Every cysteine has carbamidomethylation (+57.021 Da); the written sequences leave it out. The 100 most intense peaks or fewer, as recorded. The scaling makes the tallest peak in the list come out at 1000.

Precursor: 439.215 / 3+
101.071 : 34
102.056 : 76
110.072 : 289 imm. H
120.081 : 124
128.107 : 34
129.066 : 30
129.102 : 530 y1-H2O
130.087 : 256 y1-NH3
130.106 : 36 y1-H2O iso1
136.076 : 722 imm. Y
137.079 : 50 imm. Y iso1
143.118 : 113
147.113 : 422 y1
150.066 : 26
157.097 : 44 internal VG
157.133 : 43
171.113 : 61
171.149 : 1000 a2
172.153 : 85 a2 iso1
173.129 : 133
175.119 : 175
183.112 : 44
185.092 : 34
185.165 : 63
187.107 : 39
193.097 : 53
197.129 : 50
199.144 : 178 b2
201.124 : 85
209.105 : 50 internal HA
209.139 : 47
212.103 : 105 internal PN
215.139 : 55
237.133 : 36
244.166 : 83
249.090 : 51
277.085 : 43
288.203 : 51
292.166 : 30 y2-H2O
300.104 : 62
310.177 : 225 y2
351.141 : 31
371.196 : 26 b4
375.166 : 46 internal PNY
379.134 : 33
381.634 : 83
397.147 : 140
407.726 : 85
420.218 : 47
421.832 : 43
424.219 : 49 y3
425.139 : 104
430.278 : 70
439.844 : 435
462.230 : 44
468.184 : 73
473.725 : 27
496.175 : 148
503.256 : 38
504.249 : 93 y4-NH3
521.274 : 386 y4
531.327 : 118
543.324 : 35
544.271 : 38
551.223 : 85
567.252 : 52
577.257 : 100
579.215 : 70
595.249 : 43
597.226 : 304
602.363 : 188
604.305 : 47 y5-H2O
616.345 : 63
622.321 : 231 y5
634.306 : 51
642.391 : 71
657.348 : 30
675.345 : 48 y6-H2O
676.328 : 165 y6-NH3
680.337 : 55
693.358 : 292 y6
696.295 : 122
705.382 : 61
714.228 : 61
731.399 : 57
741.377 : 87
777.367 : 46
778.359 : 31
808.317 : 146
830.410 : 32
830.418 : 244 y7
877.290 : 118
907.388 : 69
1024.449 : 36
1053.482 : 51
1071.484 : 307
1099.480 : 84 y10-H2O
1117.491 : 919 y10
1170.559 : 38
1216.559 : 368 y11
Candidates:
1. VVGS(+27.99)DHATPNYK (confidence 85%)
Mods: formylation on S4; Matched intensity: 56%; Stretches of unproven order: G3-S4

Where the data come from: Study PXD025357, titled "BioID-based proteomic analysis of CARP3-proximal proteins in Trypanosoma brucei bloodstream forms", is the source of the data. The material is from Trypanosoma brucei. Conditions of this sample: material: cells; time: bloodstream form. Digest: trypsin. Spectra were acquired on Q Exactive. Fragments with a clear isotope pattern were recalculated as singly charged ions.